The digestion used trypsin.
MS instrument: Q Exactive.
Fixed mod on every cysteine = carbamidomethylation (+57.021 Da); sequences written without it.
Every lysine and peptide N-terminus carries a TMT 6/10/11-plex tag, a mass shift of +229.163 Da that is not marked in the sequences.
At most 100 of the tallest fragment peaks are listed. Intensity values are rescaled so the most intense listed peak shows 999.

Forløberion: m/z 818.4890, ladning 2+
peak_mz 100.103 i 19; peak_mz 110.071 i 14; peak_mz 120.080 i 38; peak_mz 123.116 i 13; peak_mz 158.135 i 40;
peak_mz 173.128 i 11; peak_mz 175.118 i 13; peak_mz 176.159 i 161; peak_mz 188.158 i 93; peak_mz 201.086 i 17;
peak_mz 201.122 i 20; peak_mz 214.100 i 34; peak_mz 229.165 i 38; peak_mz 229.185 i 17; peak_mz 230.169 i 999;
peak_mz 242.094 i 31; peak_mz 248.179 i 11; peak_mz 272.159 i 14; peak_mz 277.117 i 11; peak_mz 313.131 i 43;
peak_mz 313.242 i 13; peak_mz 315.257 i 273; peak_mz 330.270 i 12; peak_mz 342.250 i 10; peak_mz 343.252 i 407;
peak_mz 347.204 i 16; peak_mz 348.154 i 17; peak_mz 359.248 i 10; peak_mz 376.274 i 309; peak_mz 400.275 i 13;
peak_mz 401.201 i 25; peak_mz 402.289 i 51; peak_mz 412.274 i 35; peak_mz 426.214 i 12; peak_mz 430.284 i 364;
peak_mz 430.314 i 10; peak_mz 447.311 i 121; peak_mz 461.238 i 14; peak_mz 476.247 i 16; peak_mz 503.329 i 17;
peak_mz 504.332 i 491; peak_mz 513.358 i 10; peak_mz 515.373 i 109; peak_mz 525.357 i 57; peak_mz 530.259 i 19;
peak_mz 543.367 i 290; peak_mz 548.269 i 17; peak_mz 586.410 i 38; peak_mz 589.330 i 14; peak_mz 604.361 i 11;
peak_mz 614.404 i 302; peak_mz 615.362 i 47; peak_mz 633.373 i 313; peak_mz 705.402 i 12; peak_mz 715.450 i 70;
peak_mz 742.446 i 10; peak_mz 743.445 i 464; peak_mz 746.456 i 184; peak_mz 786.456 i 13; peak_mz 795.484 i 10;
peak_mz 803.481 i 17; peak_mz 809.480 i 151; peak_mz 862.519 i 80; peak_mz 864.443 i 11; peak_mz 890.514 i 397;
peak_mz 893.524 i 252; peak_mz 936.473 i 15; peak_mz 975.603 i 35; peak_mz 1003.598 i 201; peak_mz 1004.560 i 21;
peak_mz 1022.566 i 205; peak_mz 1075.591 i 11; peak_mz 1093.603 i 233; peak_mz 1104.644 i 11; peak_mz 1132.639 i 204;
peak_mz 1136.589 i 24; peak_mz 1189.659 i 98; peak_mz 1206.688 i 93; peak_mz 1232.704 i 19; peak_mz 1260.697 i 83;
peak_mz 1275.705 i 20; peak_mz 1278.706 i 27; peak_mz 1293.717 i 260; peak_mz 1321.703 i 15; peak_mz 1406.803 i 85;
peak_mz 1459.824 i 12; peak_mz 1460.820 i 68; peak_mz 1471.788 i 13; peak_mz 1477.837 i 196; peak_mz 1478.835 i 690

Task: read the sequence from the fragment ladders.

The precursor's neutral mass is 1634.963 Da, given m/z 818.4890 and charge 2+.

From the C-terminus, the y series, with water plus one proton (19.018) as its origin:
y1 376.274: +357.256 = K(+229.16)
y2 447.311: +71.037 = A
y3 504.332: +57.021 = G
y4 633.373: +129.041 = E
y5 746.456: +113.083 = L/I
y6 893.524: +147.068 = F
y7 1022.566: +129.042 = E
y8 1093.603: +71.037 = A
y9 1206.688: +113.085 = L/I
y10 1293.717: +87.029 = S
What remains between the final y ion and the whole peptide (MH+)? 342.25 = L/I with the terminal +229.16

b series | from N-terminus | start H+ (1.007):
b1 343.252: +342.245 = L/I with the terminal +229.16
b2 430.284: +87.032 = S
b3 543.367: +113.083 = L/I
b4 614.404: +71.037 = A
b5 743.445: +129.041 = E
b6 890.514: +147.069 = F
b7 1003.598: +113.084 = L/I
b8 1132.639: +129.041 = E
b9 1189.659: +57.020 = G
b10 1260.697: +71.038 = A
Taking water and the last b ion from MH+ leaves 357.26 = K(+229.16)

LSLAEFIEGAK matches; calculated mass 1634.965 Da. Caveat: nothing in these steps tells L from I.

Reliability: 99%
Matched peaks: 376.274 is y1, 447.311 is y2, 504.332 is y3, 633.373 is y4, 746.456 is y5, 893.524 is y6, 1022.566 is y7, 1093.603 is y8, 1206.688 is y9, 1293.717 is y10, 343.252 is b1, 430.284 is b2, 543.367 is b3, 614.404 is b4, 743.445 is b5, 890.514 is b6, 1003.598 is b7, 1132.639 is b8, 1189.659 is b9, 1260.697 is b10, 359.248 is y1-NH3, 615.362 is y4-H2O, 1004.560 is y7-H2O, 1075.591 is y8-H2O, 1275.705 is y10-H2O, 412.274 is b2-H2O, 525.357 is b3-H2O, 315.257 is a1, 402.289 is a2, 515.373 is a3, 586.410 is a4, 715.450 is a5, 862.519 is a6, 975.603 is a7, 1104.644 is a8, 1232.704 is a10, 809.480 is parent-H2O 2+, 173.128 is int SL-CO, 201.086 is int AE, 201.122 is int SL, 272.159 is int SLA, 277.117 is int EF, 348.154 is int AEF, 401.201 is int SLAE, 461.238 is int LAEF, 120.080 is imm. F, 230.169 is tag ion